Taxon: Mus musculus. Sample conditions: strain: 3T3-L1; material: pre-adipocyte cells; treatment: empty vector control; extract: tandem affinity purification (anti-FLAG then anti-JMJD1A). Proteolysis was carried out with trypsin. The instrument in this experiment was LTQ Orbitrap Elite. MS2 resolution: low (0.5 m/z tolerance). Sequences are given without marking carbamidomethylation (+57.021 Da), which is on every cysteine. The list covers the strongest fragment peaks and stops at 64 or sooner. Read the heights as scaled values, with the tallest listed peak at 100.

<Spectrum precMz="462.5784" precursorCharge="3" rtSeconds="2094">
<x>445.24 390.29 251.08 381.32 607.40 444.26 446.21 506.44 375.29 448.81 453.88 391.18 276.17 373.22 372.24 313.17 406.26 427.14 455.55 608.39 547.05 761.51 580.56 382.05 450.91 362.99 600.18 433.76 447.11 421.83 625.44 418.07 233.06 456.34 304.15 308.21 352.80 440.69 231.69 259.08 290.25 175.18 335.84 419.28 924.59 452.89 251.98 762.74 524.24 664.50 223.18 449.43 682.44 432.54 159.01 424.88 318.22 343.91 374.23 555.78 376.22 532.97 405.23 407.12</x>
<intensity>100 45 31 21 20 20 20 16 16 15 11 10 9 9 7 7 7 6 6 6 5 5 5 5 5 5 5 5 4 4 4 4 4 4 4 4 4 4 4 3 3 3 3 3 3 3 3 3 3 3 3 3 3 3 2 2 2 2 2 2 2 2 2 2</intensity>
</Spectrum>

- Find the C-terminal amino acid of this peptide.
  R = arginine.

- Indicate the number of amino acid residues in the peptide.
  It contains 12 residues.

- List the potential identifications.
  - SYRISPGYSVTR (99%)

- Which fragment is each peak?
  175.18 y1, 276.17 y2, 375.29 y3, 625.44 y5, 682.44 y6, 390.29 y7^2, 251.08 b2, 607.40 b5, 352.80 b6^2, 924.59 b8, 506.44 b9^2, 555.78 b10^2, 444.26 y4-H2O, 445.24 y4-NH3, 453.88 b8-H2O^2, 223.18 a2, 381.32 b7^2 or y7-H2O^2, 376.22 y3 isotope, 446.21 y4-NH3 isotope

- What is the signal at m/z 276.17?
  m/z 276.17 is y2: the last 2 residues (TR), charge 1+.

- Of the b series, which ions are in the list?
  b2, b5, b6, b8, b9 and b10.

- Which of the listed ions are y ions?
  y1, y2, y3, y5, y6 and y7.

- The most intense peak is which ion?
  m/z 445.24 is identified as y4-NH3, representing the last 4 residues (SVTR), charge 1+ after loss of ammonia.